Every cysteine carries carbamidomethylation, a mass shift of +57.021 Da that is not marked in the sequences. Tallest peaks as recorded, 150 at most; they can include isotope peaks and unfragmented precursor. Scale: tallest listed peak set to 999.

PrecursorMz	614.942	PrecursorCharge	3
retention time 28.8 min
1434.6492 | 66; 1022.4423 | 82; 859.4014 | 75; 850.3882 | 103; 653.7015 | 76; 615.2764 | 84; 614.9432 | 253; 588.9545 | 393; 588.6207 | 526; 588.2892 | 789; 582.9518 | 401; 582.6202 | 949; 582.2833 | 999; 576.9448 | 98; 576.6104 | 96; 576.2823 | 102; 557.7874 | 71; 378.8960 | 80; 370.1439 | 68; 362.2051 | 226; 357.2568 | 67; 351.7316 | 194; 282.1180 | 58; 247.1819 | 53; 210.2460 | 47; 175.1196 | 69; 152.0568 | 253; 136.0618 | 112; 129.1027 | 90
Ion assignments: no assignments
Call: no reliable match
Observed mass: 1841.804 Da

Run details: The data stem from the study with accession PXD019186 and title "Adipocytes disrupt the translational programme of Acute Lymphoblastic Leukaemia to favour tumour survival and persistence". Sample organism: Homo sapiens. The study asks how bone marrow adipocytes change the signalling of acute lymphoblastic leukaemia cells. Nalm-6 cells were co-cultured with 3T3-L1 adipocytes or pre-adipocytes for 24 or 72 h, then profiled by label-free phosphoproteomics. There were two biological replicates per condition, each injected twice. Sample details: strain: Nalm-6; material: leukaemia cells isolated from co-culture; health: acute lymphoblastic leukaemia; medium: RPMI 1640 with 10% FBS; extract: phosphopeptides (TiO2 enrichment). Digestion enzyme: trypsin. Instrument used: Q Exactive.